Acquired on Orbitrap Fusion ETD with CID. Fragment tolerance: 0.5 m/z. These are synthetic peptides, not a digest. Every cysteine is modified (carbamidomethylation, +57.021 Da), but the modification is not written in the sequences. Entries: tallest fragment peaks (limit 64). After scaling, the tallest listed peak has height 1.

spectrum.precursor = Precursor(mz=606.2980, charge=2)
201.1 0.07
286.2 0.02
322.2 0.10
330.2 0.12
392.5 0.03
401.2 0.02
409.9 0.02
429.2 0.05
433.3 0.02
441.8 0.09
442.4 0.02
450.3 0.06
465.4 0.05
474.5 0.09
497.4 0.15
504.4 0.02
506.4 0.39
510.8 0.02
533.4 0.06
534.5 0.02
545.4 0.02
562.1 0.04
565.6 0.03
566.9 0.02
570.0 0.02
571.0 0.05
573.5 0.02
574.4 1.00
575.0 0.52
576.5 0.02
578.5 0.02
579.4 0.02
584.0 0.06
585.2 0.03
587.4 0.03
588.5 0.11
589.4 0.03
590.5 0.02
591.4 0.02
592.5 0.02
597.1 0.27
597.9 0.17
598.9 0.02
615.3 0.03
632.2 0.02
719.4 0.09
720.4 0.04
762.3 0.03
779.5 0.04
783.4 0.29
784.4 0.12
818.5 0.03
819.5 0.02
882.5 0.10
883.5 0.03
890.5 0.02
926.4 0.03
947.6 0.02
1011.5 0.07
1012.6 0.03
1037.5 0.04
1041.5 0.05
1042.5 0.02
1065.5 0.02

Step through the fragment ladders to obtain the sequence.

A neutral mass of 1210.581 Da follows from the precursor at m/z 606.2980 with charge 2+.

y ions in order from the C-terminus, measured from water plus a proton (19.018):
y2 322.2: +303.2 = a gap that fits F + R, or M(+15.99) + R (order open)
y3 450.3: +128.1 = K/Q
y5 783.4: +333.1 = a gap that fits F + W, or M(+15.99) + W (order open)
y6 882.5: +99.1 = V
y7 1011.5: +129.0 = E
The gap from the last y ion to the whole peptide (MH+) is 200.1, which corresponds to a gap that fits A + E, or L/I + S, or T + V (order open)

b-ion ladder, read starting at the N-terminus, from a single proton (1.007):
b2 201.1: +200.1 = a gap that fits A + E, or L/I + S, or T + V (order open)
b3 330.2: +129.1 = E
b4 429.2: +99.0 = V
b5 615.3: +186.1 = W
b6 762.3: +147.0 = a mass that would fit F, or M(+15.99)
b7 890.5: +128.2 = K/Q
b8 1037.5: +147.0 = F
Interval from the last b ion to the full peptide (MH+ less H2O): 156.1 = R

So far the sequence reads [200.1]EVW[147.0](K/Q)FR, with masses in place of the unread parts.

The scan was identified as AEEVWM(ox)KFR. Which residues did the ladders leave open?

200.1 Da is AE, whose residues add up to 200.080.
147.0 Da is M(ox), whose residues add up to 147.035.
Total: 1210.580 Da calculated, 1210.581 Da from the precursor.

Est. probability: 99%
Peak assignments: 322.2 (y(2)) | 450.3 (y(3)) | 783.4 (y(5)) | 882.5 (y(6)) | 441.8 (y(6)²⁺) | 1011.5 (y(7)) | 506.4 (y(7)²⁺) | 201.1 (b(2)) | 330.2 (b(3)) | 429.2 (b(4)) | 615.3 (b(5)) | 762.3 (b(6)) | 890.5 (b(7)) | 1037.5 (b(8)) | 497.4 (y(7)-H2O²⁺) | 401.2 (a(4)) | 587.4 (a(5)) | 784.4 (y(5)+i) | 883.5 (y(6)+i) | 1012.6 (y(7)+i)